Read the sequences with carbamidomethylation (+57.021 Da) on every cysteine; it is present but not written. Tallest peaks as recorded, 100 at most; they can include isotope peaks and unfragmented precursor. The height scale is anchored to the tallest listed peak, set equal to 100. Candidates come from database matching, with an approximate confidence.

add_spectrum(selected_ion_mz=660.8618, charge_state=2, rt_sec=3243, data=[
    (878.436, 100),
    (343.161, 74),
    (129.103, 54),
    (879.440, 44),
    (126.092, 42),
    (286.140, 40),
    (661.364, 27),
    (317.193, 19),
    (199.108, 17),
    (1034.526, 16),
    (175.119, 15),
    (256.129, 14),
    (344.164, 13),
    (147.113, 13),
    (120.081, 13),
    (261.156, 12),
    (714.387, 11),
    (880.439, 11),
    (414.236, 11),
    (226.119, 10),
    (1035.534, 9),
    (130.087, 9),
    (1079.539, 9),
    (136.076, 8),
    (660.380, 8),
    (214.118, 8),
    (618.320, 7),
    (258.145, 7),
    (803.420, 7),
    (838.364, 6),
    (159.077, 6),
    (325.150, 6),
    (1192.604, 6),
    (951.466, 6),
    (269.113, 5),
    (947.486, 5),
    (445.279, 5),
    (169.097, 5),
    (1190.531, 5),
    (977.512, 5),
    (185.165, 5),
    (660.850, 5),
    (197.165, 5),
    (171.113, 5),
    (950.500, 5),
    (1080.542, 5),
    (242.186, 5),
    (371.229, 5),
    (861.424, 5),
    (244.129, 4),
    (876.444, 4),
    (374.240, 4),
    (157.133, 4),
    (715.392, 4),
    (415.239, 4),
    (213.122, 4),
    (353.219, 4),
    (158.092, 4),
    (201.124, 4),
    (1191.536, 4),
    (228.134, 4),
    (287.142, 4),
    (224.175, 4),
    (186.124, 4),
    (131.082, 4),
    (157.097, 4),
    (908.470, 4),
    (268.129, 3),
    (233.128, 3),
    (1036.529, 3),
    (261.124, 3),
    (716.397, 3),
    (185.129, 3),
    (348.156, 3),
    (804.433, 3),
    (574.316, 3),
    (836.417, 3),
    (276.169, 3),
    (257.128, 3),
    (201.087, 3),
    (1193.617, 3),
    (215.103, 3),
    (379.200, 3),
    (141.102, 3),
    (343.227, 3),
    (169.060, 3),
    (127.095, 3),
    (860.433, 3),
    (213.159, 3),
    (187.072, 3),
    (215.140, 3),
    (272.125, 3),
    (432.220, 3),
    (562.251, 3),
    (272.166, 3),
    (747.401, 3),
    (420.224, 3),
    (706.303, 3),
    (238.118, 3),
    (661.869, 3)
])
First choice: KLEFSAAEALNK
Certainty: 99%
Theoretical neutral mass: 1319.7085 Da
Share of listed intensity explained: 20%
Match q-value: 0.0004
Order not shown by the fragments: S5-A7
Annotated peaks: 120.081: imm. F | 129.103: y1-H2O | 130.087: y1-NH3 | 147.113: y1 | 224.175: b2-H2O | 242.186: b2 | 244.129: y2-NH3 | 261.156: y2 | 353.219: b3-H2O | 371.229: b3 | 374.240: y3 | 445.279: y4 | 574.316: y5 | 747.401: b7 | 803.420: y8 | 876.444: b8 | 947.486: b9 | 950.500: y9 | 1079.539: y10 | 1080.542: y10 iso1 | 1192.604: y11 | 1193.617: y11 iso1

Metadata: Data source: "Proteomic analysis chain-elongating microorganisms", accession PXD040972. The sample: organism: Clostridium kluyveri-dominated enrichment culture; material: cell pellet; medium: mineral medium. Cleaved with trypsin. Instrument = Q Exactive; fragmentation = HCD.